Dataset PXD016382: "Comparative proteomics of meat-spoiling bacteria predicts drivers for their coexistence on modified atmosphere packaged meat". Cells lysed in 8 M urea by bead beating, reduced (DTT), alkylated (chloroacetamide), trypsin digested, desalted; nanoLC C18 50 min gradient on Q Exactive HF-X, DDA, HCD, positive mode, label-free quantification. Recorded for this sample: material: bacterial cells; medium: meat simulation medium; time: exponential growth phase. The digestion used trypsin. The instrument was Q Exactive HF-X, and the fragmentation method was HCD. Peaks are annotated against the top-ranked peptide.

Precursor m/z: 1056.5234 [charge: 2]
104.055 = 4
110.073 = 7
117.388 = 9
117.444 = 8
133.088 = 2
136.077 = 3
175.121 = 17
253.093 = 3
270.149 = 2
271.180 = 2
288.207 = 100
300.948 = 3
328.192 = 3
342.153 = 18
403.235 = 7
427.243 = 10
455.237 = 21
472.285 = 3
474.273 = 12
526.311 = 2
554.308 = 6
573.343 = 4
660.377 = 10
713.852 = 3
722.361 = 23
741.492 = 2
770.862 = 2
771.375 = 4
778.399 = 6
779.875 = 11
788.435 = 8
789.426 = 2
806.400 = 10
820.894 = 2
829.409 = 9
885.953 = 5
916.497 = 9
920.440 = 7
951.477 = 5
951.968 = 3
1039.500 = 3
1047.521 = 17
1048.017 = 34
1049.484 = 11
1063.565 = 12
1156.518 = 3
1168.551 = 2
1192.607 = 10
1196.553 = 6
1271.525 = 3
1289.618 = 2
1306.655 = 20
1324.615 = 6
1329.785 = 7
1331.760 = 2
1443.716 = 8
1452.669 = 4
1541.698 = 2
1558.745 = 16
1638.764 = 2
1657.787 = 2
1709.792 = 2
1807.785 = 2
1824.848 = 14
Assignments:
175.121 → y1
288.207 → y2
403.235 → y3
474.273 → y4
573.343 → y5
660.377 → y6
788.435 → y7
916.497 → y8
1063.565 → y9
1192.607 → y10
1306.655 → y11
1443.716 → y12
722.361 → y12²⁺
1558.745 → y13
779.875 → y13²⁺
829.409 → y14²⁺
885.953 → y15²⁺
951.477 → y16²⁺
342.153 → b3
455.237 → b4
554.308 → b5
806.400 → b7
920.440 → b8
1049.484 → b9
1196.553 → b10
1324.615 → b11
1452.669 → b12
1638.764 → b14
1824.848 → b16
271.180 → y2-NH3
1289.618 → y11-NH3
713.852 → y12-NH3²⁺
820.894 → y14-NH3²⁺
427.243 → a4
526.311 → a5
778.399 → a7
1047.521 → p-H2O²⁺
1048.017 → p-NH3²⁺
328.192 → internal LVD
104.055 → imm. M
110.073 → imm. H
Putative peptide: [Gln->pyro-Glu]-QVMLVDHNEFQQSVADIR
Estimated probability: 99%
Alternative assignments: none in contention
PTMs: cyclisation to pyroglutamate on the N-terminus
Monoisotopic mass: 2111.0106 Da
Error: +10.2 ppm
Species: Carnobacterium maltaromaticum
Stretches of unproven order: Q1-V2